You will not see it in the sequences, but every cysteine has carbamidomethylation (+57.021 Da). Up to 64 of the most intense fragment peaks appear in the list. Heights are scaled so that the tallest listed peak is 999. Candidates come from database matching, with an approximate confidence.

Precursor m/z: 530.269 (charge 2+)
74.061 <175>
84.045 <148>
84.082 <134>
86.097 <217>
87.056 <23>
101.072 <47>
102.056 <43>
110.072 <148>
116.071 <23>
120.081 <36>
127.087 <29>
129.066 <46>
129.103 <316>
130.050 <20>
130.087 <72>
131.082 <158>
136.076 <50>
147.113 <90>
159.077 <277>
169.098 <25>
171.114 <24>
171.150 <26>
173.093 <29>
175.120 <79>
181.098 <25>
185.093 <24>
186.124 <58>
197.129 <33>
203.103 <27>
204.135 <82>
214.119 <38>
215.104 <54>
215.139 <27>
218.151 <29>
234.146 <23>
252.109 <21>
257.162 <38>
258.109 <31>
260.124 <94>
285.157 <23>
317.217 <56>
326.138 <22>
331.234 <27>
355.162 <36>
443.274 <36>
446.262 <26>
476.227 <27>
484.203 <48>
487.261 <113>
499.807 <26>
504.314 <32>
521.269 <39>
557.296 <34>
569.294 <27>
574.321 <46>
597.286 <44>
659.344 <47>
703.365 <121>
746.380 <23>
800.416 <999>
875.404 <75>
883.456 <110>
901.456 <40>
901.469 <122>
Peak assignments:
m/z 74.061: imm(T)
m/z 84.045: imm(E-H2O)
m/z 84.082: imm(K-NH3)
m/z 86.097: imm(L/I)
m/z 101.072: imm(Q)
m/z 102.056: imm(E)
m/z 129.103: y1-H2O
m/z 130.087: y1-NH3
m/z 131.082: a2
m/z 147.113: y1
m/z 159.077: b2
m/z 171.114: internal LG
m/z 173.093: internal AT
m/z 186.124: y2-H2O
m/z 204.135: y2
m/z 258.109: internal EQ
m/z 260.124: b3
m/z 317.217: y3
m/z 355.162: internal PEQ
m/z 446.262: y4
m/z 484.203: internal PEQE
m/z 521.269: parent-H2O++
m/z 557.296: y5-NH3
m/z 574.321: y5
m/z 597.286: internal PEQEL
m/z 703.365: y6
m/z 800.416: y7
m/z 883.456: y8-H2O
m/z 901.469: y8
ID: SATPEQELGK
P(correct): 99%
Mods: none
Monoisotopic mass: 1058.5244 Da
Share of listed intensity explained: 73%
Cleavages seen: 8 of 9
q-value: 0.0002
Neutral mass: 1058.523 Da
Order not fixed by the main ion series: S1-A2

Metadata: Sample: Enterobacter cloacae. The sample: strain: ATCC 23355; material: cell lysate; extract: streptavidin enrichment of click-labelled proteins. Proteins were subjected to digestion with trypsin. Tandem mass spectra were obtained on Q Exactive Plus. Note that fragments of known charge are reported as if singly charged.